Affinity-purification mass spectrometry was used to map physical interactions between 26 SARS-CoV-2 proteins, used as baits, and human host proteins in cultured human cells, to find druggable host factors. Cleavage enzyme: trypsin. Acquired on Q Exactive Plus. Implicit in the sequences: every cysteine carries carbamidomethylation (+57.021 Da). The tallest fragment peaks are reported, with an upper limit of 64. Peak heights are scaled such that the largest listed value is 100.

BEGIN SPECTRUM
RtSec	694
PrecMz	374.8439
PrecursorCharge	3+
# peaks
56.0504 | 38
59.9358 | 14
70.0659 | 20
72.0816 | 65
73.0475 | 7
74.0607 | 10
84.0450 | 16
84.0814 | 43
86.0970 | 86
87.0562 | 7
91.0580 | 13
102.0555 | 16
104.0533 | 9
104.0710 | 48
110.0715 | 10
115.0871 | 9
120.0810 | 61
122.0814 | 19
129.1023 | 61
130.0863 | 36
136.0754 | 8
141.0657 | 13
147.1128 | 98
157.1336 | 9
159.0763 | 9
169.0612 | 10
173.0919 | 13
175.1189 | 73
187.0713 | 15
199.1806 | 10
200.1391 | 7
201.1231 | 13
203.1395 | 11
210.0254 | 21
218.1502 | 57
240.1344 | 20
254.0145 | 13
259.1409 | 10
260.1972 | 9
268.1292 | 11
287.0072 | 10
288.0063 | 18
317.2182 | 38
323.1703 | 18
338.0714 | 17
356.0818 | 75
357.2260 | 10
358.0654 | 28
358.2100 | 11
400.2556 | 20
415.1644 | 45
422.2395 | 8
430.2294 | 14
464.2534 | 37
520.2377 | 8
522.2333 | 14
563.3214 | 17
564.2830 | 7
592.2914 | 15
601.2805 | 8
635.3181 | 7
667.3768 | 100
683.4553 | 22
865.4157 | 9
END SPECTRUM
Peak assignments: 147.1128 is y1 +K, 74.0607 is y1^2, 865.4157 is y7, 187.0713 is b2 +AD, 129.1023 is y1-18, 130.0863 is y1-17, 169.0612 is b2-18, 159.0763 is a2, 84.0814 is imm(K-17), 87.0562 is imm(N), 120.0810 is imm(F)
Putative peptide: ADAAFDNRDK
Estimated probability: 90%
Modifications: none
Formula: C46H71N15O18
Error: -0.2 ppm
Intensity explained: 23%
Bonds covered: 3 of 9
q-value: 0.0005
Order not fixed by the main ion series: A1-D2, A4-D9